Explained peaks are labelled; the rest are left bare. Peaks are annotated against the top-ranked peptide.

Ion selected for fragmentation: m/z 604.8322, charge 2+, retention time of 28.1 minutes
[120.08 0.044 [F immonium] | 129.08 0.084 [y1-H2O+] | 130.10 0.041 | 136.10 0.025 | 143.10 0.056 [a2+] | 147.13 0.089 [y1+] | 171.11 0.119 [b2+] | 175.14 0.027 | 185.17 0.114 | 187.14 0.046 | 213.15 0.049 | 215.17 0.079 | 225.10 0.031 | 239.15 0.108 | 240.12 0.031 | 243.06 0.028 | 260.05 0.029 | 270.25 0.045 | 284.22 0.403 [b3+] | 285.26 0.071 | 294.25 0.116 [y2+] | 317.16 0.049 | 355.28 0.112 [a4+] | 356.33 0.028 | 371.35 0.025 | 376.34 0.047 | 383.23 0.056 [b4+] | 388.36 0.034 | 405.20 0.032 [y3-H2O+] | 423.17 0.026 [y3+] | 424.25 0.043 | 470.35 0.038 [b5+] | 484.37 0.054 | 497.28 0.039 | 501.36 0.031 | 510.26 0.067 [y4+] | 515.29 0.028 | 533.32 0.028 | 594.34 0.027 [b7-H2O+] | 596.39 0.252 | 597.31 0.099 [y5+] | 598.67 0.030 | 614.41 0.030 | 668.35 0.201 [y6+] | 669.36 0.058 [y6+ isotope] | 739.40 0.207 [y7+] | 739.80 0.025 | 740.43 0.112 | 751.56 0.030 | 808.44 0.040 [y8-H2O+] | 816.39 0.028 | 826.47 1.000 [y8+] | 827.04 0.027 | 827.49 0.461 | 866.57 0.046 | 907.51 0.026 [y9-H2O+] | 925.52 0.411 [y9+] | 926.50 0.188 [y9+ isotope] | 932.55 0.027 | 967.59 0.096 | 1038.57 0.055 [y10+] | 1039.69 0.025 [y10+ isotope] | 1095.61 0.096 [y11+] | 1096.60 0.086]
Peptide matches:
  LGLVSAASSEFK	almost certain, 99%
PTMs: none | Molecular formula: C54H89N13O18 | Matched intensity: 61% | Backbone bonds with an ion: 11 of 11 | Protein match: Amidophosphoribosyltransferase (purF, A9A5G6) | Location: 61-72

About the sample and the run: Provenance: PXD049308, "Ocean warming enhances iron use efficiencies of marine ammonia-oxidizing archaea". The sample derives from Nitrosopumilus maritimus SCM1. Sample conditions: strain: SCM1; material: whole cells; medium: trace metal clean medium with 1 mM ammonia. Protein digestion was performed with trypsin. Instrument = Orbitrap Fusion. The fragment scans are low resolution (about ±0.5 m/z).